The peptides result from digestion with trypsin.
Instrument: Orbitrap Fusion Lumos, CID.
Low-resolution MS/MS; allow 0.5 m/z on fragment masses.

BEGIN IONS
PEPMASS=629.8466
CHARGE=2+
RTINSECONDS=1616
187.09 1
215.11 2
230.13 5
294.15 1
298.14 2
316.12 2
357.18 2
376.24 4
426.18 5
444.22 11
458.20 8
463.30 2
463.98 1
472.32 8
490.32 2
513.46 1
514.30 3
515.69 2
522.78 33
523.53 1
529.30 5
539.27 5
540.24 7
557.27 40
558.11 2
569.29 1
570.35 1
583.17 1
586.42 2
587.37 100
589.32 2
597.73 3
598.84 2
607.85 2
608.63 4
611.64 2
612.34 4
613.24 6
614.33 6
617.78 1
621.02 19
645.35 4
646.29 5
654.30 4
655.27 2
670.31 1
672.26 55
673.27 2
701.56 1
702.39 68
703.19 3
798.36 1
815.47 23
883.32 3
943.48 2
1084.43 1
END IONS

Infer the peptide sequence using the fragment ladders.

Precursor at m/z 629.8466 and 2+, hence neutral mass 1257.679 Da.

Starting from water plus a proton (19.018), the y series reads from the C-terminus:
y1 376.24: +357.22 = K(+229.16)
y2 490.32: +114.08 = N
y3 587.37: +97.05 = P
y4 702.39: +115.02 = D
y5 815.47: +113.08 = L/I
y6 943.48: +128.01 = Q
From the last y ion to the intact peptide (MH+): 315.21 = possibly E + W (order not shown)

We read the b series from the N-terminus, starting from a proton (1.007):
b2 215.11: +214.10 = possibly D + V, or L/I + T (order not shown)
b3 316.12: +101.01 = T
b4 444.22: +128.10 = Q
b5 557.27: +113.05 = L/I
b6 672.26: +114.99 = D
b8 883.32: +211.06 = possibly N + P (order not shown)
(MH+ - H2O) less the final b ion: 357.36 = K(+229.16)

These steps get as far as (214.10 Da)TQLDPNK[+229.1629], leaving the gaps open. L stands for leucine or isoleucine, which have the same mass.

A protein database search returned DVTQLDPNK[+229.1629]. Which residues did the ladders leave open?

DV weighs 214.095, for the gap of 214.10.
Whole peptide: calculated 1257.677 Da, measured 1257.679.

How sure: confident, 99%
Peaks accounted for: 215.11 b2; 298.14 b3-H2O; 316.12 b3; 376.24 y1; 426.18 b4-H2O; 444.22 b4; 463.30 y6-H2O 2+; 490.32 y2; 522.78 y7 2+; 529.30 a5; 539.27 b5-H2O; 540.24 b5-NH3; 557.27 b5; 558.11 b5 13C; 587.37 y3; 621.02 precursor-H2O 2+; 654.30 b6-H2O; 672.26 b6; 673.27 b6 13C; 702.39 y4; 815.47 y5; 883.32 b8; 943.48 y6